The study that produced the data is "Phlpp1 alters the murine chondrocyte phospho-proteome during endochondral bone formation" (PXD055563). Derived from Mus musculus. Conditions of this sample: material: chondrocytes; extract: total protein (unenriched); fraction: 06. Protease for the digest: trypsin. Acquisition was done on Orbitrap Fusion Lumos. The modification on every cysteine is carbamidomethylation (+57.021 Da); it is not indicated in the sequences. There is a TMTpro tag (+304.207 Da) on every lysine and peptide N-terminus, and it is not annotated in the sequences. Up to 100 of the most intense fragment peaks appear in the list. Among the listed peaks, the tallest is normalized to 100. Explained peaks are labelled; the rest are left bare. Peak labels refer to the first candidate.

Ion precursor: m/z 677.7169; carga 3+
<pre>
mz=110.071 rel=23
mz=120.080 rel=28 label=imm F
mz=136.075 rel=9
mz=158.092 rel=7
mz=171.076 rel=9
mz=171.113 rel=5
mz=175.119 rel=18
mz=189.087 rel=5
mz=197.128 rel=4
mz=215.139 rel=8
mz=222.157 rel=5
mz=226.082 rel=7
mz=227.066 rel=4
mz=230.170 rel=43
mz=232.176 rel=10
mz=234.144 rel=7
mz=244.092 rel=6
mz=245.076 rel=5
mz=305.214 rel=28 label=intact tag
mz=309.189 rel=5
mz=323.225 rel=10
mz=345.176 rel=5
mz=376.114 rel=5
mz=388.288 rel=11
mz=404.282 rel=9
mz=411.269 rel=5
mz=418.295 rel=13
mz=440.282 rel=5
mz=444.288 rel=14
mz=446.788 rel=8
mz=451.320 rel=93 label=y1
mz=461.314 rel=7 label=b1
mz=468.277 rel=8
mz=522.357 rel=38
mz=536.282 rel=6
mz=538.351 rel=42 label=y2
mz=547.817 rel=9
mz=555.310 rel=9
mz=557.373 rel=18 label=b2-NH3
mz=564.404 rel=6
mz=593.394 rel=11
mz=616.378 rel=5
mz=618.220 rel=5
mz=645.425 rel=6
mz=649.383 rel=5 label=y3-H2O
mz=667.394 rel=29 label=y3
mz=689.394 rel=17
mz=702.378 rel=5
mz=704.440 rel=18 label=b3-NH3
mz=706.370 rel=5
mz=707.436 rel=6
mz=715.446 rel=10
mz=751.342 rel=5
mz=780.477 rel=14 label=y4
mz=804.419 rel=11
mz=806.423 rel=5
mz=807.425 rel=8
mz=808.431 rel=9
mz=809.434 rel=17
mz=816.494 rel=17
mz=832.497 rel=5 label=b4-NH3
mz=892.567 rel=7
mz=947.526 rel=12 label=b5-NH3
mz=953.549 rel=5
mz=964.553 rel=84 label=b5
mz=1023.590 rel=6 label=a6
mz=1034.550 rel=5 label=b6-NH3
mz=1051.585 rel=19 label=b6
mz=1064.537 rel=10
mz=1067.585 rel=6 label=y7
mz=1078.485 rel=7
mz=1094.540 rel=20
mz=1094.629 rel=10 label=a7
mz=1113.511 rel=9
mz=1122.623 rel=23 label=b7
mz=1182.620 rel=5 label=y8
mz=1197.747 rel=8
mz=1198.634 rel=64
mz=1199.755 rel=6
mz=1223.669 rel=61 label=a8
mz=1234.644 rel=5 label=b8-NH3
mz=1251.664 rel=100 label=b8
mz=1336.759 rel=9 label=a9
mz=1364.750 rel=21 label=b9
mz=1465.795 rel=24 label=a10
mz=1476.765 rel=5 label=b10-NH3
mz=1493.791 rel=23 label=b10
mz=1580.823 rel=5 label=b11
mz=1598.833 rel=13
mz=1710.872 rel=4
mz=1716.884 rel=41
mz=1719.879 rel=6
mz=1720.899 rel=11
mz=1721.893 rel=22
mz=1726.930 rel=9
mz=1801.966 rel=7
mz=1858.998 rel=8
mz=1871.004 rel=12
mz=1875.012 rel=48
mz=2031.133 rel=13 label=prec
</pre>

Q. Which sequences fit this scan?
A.
1. RIFQDSAELESK 99%

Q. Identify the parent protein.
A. Ribonucleoside-diphosphate reductase subunit M2 (Rrm2, P11157), residues 50 to 61.

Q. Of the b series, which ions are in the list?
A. b1, b5, b6, b7, b8, b9, b10 and b11.

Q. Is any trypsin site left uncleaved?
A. The sequence shows 1: after R1.

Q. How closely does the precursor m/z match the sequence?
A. The calculated m/z comes out at 677.7171, for an error of -0.2 ppm.